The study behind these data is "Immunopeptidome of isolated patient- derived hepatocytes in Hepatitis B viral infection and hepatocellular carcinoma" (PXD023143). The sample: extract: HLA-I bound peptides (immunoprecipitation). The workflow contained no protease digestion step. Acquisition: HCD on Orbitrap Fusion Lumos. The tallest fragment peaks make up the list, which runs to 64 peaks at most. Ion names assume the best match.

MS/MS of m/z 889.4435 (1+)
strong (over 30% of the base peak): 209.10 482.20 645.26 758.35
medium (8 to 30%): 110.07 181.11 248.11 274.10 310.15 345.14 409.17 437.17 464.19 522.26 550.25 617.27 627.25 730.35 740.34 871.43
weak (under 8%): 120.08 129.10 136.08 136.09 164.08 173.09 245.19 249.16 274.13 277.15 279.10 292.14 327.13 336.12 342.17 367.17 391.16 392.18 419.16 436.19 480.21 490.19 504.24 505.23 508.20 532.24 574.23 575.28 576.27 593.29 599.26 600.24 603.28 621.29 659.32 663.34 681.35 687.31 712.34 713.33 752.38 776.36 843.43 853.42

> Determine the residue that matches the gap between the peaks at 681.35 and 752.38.
The difference is 71.03, which corresponds to alanine (A), residue mass 71.04.

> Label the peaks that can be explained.
mz,ion
245.19,y_2 +LL
681.35,y_6
752.38,y_7 +A
209.10,b_2 +HA
310.15,b_3 +T
367.17,b_4 +G
482.20,b_5 +D
645.26,b_6 +Y
758.35,b_7 +L
663.34,y_6-H2O
464.19,b_5-H2O
627.25,b_6-H2O
740.34,b_7-H2O
181.11,a_2
617.27,a_6
730.35,a_7
871.43,parent-H2O
173.09,internal AT
249.16,internal YL-CO
274.10,internal TGD
277.15,internal YL
279.10,internal DY
336.12,internal GDY
345.14,internal ATGD
392.18,internal DYL
437.17,internal TGDY
110.07,immonium H
136.08,immonium Y

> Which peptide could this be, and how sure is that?
HATGDYLL (99%)

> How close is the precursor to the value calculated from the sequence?
Theory gives m/z 889.4414; the error is then +2.4 ppm.

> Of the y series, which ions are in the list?
y2, y6 and y7.